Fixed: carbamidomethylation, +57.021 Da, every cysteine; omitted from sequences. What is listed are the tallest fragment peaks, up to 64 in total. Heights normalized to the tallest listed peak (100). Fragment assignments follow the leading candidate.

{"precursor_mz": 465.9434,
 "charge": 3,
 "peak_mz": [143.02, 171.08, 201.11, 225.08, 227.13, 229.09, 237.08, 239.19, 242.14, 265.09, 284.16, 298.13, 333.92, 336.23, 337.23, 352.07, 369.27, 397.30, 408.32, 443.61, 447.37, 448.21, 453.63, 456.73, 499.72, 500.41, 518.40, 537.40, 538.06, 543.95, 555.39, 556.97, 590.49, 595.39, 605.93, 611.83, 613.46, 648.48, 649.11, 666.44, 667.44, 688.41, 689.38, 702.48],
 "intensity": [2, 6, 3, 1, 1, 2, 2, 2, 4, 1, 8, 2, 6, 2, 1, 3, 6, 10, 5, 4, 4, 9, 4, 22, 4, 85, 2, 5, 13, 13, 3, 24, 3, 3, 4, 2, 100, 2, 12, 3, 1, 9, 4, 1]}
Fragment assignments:
y10^2	500.41
y11^2	556.97
y12^2	613.46
y13^2	649.11
b2	171.08
b3	284.16
b4	397.30
Interpretation: VALLPAGGALQHSR(+6.02), 80%

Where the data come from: Biological source: Homo sapiens. SILAC (light/medium/heavy) GFP-Trap IP, SDS-PAGE, ten gel slices, in-gel trypsin digestion, nanoLC on LTQ Orbitrap Elite, CID in ion trap. The proteins were cleaved with trypsin. The instrument was LTQ Orbitrap Elite. Fragments were measured at unit resolution, so match them within 0.5 m/z.